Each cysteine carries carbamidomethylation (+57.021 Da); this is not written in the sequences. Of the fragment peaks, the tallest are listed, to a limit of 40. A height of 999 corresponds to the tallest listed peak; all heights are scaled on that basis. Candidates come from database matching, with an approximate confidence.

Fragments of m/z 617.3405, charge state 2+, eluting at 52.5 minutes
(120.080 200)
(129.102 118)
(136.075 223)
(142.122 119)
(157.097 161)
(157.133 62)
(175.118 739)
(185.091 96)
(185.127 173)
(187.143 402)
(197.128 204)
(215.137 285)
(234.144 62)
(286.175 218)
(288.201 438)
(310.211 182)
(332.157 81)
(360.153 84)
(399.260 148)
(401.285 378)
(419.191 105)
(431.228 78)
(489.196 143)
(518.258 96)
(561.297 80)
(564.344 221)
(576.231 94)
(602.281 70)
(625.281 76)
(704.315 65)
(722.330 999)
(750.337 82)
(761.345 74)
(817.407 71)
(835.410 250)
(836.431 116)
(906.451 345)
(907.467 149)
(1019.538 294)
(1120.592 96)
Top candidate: ITLALPFDESK [0.99]
Formula: C57H92N12O18
Monoisotopic mass: 1232.6653 Da
Intensity explained: 58%
Backbone bonds with an ion: 7 of 10
Protein: BACK domain-containing protein (CELE_F49E8.7, H2KZY3)
Protein positions: 95-105
What each peak is:
- imm(F), 120.080
- y1-H2O, 129.102
- int LA-CO, 157.133
- int LA, 185.127
- a2, 187.143
- b2-H2O, 197.128
- b2, 215.137
- y2, 234.144
- int TLA, 286.175
- b3-H2O, 310.211
- int PFD, 360.153
- b4, 399.260
- int PFDE, 489.196
- int PFDES, 576.231
- y5, 625.281
- y6-H2O, 704.315
- y6, 722.330
- y7-H2O, 817.407
- y7, 835.410
- y8, 906.451
- y9, 1019.538
- y10, 1120.592

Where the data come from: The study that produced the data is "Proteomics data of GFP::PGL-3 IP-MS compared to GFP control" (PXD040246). The sample was taken from Caenorhabditis elegans. Recorded for this sample: material: embryos; treatment: heat stress (26 °C); extract: GFP-Trap immunoprecipitation. Proteins were digested with trypsin. Acquired on Orbitrap Exploris 480 with HCD.